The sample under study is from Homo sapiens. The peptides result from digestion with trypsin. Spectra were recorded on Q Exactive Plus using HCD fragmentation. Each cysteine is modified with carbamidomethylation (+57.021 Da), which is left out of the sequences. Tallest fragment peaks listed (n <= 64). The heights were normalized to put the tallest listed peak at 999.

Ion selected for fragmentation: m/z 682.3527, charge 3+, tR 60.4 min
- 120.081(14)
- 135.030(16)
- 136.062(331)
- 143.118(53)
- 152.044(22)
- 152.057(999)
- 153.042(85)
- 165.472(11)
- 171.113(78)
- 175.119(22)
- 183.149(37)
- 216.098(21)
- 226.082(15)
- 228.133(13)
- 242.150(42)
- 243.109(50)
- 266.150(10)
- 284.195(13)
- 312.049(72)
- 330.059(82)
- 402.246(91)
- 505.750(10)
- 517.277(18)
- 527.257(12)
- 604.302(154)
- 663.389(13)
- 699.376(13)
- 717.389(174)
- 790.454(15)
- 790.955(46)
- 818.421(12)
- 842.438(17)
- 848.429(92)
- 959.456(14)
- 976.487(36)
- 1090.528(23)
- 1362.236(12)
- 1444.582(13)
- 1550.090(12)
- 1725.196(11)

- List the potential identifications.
  AVLQNTSQINQMLSDLNR
Reliability: 99%

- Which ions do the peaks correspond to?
  175.119 is y1+, 402.246 is y3+, 517.277 is y4+, 604.302 is y5+, 717.389 is y6+, 848.429 is y7+, 976.487 is y8+, 1090.528 is y9+, 171.113 is b2+, 284.195 is b3+, 842.438 is b8+, 699.376 is y6-H2O+, 959.456 is y8-NH3+, 143.118 is a2+

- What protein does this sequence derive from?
  DNA-binding protein RFX2 (RFX2, P48378), residues 526 to 543 (other genes whose proteins hold it: 1).

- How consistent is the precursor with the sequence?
  From the calculated m/z, 682.3530, an error of -0.4 ppm follows.

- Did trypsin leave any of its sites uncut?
  None were missed.